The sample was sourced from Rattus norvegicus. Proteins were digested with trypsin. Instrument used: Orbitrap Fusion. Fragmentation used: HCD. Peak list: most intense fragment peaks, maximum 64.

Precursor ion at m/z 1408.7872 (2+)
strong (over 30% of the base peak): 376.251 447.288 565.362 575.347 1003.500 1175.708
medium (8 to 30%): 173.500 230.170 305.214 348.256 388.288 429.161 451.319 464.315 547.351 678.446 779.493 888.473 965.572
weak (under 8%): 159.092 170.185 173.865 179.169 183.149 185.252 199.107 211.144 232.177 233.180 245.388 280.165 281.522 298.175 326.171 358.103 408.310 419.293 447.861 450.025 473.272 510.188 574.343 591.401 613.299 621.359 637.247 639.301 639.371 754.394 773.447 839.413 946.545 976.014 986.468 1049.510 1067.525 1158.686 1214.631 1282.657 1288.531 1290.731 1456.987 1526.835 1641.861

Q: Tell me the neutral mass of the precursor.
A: (m/z − 1.00728) × 2 = 2815.560 Da.

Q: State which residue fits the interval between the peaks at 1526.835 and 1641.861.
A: The distance between the peaks is 115.026, which fits the residue mass of aspartate (D), 115.027.

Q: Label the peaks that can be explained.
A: y1 +K(+304.21) (451.319) | y2 +N (565.362) | y3 +L (678.446) | y4 +T (779.493) | y5 +W (965.572) | y7 +PL (1175.708) | y8 +D (1290.731) | b1 +(+304.21)-A (376.251) | b2 +A (447.288) | b3 +Q (575.347) | b5 +PT (773.447) | b6 +D (888.473) | b7 +D (1003.500) | b12 (1526.835) | b13 +D (1641.861) | y7-NH3 (1158.686) | b7-NH3 (986.468) | b10-H2O (1282.657) | a1 (348.256) | a2 (419.293) | a3 (547.351) | internal PL-CO (183.149) | internal PT (199.107) | internal PL (211.144) | internal PLS-H2O (280.165) | internal PLS (298.175) | internal DPL (326.171) | internal PTDD (429.161) | internal PTDDPL (639.301) | internal PLSLLD (639.371) | imm. W (159.092) | cleaved tag (305.214)

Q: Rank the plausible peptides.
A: (+304.21)-AAQPTDDPLSLLDPLWTLNK(+304.21) [99%]

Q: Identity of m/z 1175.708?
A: m/z 1175.708 is due to y7, that is, the last 7 residues (PLWTLNK), charge 1+.